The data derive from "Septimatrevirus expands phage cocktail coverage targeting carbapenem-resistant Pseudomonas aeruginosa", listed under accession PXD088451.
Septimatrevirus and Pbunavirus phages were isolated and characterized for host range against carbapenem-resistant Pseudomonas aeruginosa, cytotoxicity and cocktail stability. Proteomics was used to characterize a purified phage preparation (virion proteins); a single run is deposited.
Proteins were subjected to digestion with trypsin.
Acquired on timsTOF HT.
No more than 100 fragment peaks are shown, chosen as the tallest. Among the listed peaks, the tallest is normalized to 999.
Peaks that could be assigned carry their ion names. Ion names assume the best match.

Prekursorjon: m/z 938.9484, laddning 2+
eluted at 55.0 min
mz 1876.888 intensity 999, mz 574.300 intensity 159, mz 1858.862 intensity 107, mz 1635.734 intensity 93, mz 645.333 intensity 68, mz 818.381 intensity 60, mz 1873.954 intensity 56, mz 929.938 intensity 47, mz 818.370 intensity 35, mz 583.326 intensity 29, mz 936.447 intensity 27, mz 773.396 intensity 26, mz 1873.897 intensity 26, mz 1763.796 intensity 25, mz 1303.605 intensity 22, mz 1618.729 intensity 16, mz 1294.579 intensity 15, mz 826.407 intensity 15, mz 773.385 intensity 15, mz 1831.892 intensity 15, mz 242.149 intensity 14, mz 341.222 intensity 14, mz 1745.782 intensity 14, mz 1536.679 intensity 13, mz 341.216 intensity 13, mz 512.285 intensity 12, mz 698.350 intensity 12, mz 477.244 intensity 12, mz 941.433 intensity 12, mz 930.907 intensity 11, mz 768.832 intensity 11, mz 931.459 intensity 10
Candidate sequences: none found
Measured neutral mass: 1875.882 Da